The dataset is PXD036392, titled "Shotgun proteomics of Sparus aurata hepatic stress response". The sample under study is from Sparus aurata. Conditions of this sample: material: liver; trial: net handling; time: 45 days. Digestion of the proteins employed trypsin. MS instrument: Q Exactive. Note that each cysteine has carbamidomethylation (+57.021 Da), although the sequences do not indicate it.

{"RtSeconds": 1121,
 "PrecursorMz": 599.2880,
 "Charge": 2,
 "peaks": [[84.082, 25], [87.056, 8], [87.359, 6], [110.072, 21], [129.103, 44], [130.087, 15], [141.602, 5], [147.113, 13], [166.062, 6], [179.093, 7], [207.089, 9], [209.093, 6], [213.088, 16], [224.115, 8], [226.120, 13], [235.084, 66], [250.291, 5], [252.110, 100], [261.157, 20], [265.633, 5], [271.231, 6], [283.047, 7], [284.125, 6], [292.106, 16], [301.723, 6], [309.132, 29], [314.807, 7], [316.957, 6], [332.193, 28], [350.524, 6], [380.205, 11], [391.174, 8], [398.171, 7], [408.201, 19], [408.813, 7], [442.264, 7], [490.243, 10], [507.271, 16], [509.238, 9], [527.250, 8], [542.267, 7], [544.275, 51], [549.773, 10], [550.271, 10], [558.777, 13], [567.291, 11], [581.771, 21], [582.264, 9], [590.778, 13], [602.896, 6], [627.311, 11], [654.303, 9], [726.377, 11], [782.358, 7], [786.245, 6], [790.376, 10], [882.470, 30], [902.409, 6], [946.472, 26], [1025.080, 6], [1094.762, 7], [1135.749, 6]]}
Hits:
  NHGVVM[+15.9949]PDANK: near certain, 99%
Chemical formula: C49H80N16O17S; Calculated monoisotopic mass: 1196.5608 Da; Error: +0.5 ppm; Species: Sparus aurata; Order not shown by the fragments: P7-D8
Annotation: imm K-NH3 at 84.082, a1+ at 87.056, imm H at 110.072, y1-H2O+ at 129.103, y1-NH3+ at 130.087, y1+ at 147.113, int. PD at 213.088, a2+ at 224.115, b2-NH3+ at 235.084, b2+ at 252.110, y2+ at 261.157, int. PDA at 284.125, b3-NH3+ at 292.106, b3+ at 309.132, y3+ at 332.193, a4+ at 380.205, b4-NH3+ at 391.174, int. PDAN at 398.171, b4+ at 408.201, b5-NH3+ at 490.243, b5+ at 507.271, y5-NH3+ at 527.250, y10++ at 542.267, y5+ at 544.275, precursor-CH4SO++ at 567.291, precursor-NH3++ at 590.778, y6-CH4SO+ at 627.311, b6+ at 654.303, y7-CH4SO+ at 726.377, y7+ at 790.376, y9-CH4SO+ at 882.470, y9+ at 946.472